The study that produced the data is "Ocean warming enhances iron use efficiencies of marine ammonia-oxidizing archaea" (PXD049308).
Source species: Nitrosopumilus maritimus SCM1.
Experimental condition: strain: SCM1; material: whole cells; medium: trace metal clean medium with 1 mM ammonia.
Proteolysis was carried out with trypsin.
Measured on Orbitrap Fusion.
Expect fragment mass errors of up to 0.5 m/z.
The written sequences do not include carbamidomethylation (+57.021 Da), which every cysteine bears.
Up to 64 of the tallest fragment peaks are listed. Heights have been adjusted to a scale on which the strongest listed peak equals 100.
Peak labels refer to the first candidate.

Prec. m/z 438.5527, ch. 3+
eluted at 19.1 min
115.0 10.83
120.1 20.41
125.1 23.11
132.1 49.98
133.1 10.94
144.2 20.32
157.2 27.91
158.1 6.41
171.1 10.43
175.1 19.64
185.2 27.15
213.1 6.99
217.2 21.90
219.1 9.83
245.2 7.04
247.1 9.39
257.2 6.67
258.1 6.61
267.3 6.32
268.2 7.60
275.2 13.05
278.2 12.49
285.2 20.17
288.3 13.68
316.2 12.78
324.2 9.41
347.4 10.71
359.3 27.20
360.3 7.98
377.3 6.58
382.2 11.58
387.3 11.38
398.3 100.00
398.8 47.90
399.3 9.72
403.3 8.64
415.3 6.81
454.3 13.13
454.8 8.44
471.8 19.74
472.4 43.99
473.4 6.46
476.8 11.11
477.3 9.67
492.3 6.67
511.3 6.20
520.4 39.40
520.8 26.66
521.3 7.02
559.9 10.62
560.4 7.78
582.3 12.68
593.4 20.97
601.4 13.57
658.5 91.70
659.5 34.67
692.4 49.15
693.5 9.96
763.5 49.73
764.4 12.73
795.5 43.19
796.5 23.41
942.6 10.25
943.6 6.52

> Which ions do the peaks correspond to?
y1 +R = 175.1, y2 +I = 288.3, y3 +A = 359.3, y4 +L = 472.4, y5 +E = 601.4, y6 +G = 658.5, y7 +H = 795.5, y7^2 = 398.3, y8 +F = 942.6, y8^2 = 471.8, y9^2 +P = 520.4, b2 +NC = 275.2, y1-18 = 157.2, y4-18 = 454.3, y9-18^2 = 511.3, b2-18 = 257.2, a2 = 247.1, F immonium = 120.1, y3 13C = 360.3, y4 13C = 473.4, y6 13C = 659.5, y7 13C = 796.5, y8 13C = 943.6

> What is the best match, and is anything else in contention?
NCPFHGELAIR
Assignment confidence: high

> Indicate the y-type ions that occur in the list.
y1, y2, y3, y4, y5, y6, y7, y8 and y9.

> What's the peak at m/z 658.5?
At m/z 658.5: y6, corresponding to the last 6 residues (GELAIR), charge 1+.